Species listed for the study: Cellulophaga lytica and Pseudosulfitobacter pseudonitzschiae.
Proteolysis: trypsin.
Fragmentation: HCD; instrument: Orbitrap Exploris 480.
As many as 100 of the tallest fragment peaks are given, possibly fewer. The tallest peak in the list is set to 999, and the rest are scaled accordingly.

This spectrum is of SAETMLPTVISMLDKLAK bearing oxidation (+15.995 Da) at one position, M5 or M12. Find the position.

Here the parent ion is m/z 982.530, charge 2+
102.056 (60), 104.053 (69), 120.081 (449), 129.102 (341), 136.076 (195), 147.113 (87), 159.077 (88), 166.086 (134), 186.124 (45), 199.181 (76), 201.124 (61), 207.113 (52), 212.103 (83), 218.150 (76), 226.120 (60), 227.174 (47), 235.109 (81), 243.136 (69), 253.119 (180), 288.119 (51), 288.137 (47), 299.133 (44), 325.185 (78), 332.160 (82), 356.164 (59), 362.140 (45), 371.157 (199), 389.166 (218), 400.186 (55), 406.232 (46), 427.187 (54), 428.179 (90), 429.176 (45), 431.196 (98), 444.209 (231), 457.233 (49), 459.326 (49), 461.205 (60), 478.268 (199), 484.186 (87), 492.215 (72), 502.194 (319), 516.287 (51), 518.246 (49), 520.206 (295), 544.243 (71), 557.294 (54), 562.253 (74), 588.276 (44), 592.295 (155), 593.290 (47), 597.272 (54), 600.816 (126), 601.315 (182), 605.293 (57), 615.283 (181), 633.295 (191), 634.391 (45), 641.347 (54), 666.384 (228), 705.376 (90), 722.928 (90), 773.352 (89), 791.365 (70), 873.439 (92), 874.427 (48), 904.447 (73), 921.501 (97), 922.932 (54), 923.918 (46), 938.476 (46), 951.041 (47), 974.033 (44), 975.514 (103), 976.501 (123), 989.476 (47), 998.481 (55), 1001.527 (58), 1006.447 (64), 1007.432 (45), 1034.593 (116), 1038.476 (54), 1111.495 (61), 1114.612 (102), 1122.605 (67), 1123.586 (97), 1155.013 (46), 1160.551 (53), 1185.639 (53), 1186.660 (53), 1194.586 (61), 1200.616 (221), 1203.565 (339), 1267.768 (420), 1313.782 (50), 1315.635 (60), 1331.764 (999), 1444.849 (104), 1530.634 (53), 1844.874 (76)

Site assignment: M12 (SAETMLPTVISM(ox)LDKLAK). The signal assigned to b5 at 520.206, y12++ at 666.384 and y12 at 1331.764 is compatible with M12 and not with M5.

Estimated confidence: 0.99
Identified fragments: 147.113 (y1); 218.150 (y2); 459.326 (y4); 921.501 (y8); 1034.593 (y9); 1331.764 (y12); 666.384 (y12++); 1444.849 (y13); 722.928 (y13++); 159.077 (b2); 288.119 (b3); 389.166 (b4); 520.206 (b5); 633.295 (b6); 129.102 (y1-H2O); 201.124 (y2-NH3); 1267.768 (y12-CH4SO); 371.157 (b4-H2O); 502.194 (b5-H2O); 615.283 (b6-H2O); 492.215 (a5); 605.293 (a6); 362.140 (int(ETM)); 102.056 (imm(E)); 104.053 (imm(M))